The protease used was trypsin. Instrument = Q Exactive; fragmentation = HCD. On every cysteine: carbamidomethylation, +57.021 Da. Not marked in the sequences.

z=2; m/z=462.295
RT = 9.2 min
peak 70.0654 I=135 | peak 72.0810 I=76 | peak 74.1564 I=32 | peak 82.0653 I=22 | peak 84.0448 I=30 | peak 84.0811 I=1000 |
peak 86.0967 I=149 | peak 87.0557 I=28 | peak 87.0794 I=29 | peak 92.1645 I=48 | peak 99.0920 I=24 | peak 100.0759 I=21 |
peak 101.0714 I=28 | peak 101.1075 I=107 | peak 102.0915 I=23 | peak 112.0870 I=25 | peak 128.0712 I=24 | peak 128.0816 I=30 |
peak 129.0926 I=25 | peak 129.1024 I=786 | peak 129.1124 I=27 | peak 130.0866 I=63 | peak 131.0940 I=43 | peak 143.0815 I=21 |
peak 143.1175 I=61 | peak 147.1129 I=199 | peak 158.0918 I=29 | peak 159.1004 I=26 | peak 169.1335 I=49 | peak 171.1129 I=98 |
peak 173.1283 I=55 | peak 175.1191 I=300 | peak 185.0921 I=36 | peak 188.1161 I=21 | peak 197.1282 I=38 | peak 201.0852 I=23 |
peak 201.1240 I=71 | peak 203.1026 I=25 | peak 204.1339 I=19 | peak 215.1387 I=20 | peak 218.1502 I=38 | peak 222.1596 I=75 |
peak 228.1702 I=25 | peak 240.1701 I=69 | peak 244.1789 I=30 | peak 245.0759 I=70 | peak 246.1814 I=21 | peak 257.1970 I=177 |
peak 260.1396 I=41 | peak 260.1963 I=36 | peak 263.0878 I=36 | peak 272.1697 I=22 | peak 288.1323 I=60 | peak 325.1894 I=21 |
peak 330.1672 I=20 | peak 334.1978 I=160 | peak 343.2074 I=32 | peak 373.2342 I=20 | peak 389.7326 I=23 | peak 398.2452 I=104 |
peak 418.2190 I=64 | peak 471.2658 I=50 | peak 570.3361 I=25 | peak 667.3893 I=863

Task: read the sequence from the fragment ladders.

Precursor m/z 462.295, charge 2+, neutral mass 922.575 Da.

Here is the y series, read from the C-terminus and starting from water plus a proton (19.018):
y1 175.1191: +156.1013 = R
y2 272.1697: +97.0506 = P
y3 343.2074: +71.0377 = A
y4 471.2658: +128.0584 = Q
y5 570.3361: +99.0703 = V
y6 667.3893: +97.0532 = P
MH+ - last y ion: 256.19 = tentatively K + K

So far the sequence reads <gap 256.19>PVQAPR, with masses in place of the unread parts.

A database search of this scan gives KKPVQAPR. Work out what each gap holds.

The gap of 256.19 is KK, calculated 256.190.
The peptide's calculated mass is 922.571 Da.

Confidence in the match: 99%
Annotation: immonium K-NH3 (84.08), y6+ (667.39), y1+ (175.12), b2+ (257.20), y6++ (334.20), immonium P (70.07), a1+ (101.11), y7++ (398.25), immonium V (72.08), b2-NH3+ (240.17), y4+ (471.27), y3+ (343.21), immonium Q-NH3 (84.04), y1-NH3+ (158.09), immonium Q (101.07), immonium R (129.11), immonium R-NH3 (112.09), y5+ (570.34), y7-NH3++ (389.73), y2+ (272.17), internal PVQ (325.19)